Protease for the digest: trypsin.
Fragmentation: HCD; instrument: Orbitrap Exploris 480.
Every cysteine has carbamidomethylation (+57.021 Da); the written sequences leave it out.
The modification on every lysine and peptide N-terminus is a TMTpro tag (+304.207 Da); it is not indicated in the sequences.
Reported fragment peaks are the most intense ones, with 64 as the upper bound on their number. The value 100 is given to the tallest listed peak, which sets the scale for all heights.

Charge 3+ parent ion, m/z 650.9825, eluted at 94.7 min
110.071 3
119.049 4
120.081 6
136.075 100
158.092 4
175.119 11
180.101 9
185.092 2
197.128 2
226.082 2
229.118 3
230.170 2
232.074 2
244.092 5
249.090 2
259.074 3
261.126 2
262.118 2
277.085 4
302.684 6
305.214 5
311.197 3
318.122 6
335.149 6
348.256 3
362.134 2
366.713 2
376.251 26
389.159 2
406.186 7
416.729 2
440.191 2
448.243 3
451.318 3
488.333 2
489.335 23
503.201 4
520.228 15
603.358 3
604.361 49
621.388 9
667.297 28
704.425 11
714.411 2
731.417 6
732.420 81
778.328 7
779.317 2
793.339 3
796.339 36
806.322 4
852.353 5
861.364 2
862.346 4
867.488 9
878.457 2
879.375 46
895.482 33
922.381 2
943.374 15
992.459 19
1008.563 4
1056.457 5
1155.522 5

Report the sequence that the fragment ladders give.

Given a precursor m/z of 650.9825 and a charge of 3+, the neutral mass equals 1949.926 Da.

Reading from the C-terminal end, the y series starts at water plus a proton (19.018):
y1 175.119: +156.101 = R
y2 335.149: +160.030 = C(+57.02)
y3 406.186: +71.037 = A
y4 520.228: +114.042 = N
y5 667.297: +147.069 = F
y6 796.339: +129.042 = E
y7 943.374: +147.035 = M(+15.99)
y8 1056.457: +113.083 = L/I
From the last y ion up to MH+: 894.48 = an unresolved gap

b ions, from the N-terminus, starting at a proton (1.007):
b1 376.251: +375.244 = A with the terminal +304.21
b2 489.335: +113.084 = L/I
b3 604.361: +115.026 = D
b4 732.420: +128.059 = Q
b5 895.482: +163.062 = Y
b6 1008.563: +113.081 = L/I

The assignment is ALDQYLM[+15.9949]EFNACR, and calculation gives its mass as 1949.930 Da. The steps do not tell L from I, so the letters chosen there are not shown by the ladders.

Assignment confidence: 99%
Peak identities: {"175.119": "y1+", "335.149": "y2+", "406.186": "y3+", "520.228": "y4+", "667.297": "y5+", "796.339": "y6+", "943.374": "y7+", "1056.457": "y8+", "376.251": "b1+", "489.335": "b2+", "604.361": "b3+", "732.420": "b4+", "895.482": "b5+", "1008.563": "b6+", "158.092": "y1-NH3+", "318.122": "y2-NH3+", "389.159": "y3-NH3+", "503.201": "y4-NH3+", "778.328": "y6-H2O+", "779.317": "y6-NH3+", "879.375": "y7-CH4SO+", "992.459": "y8-CH4SO+", "1155.522": "y9-CH4SO+", "714.411": "b4-H2O+", "878.457": "b5-NH3+", "348.256": "a1+", "704.425": "a4+", "867.488": "a5+", "229.118": "int. LD", "232.074": "int. AC", "244.092": "int. DQ", "249.090": "int. M[+15.9949]E-CO", "259.074": "int. M[+15.9949]E-H2O", "261.126": "int. LM[+15.9949]", "262.118": "int. FN", "277.085": "int. M[+15.9949]E", "120.081": "immonium F", "136.075": "immonium Y", "305.214": "cleaved tag"}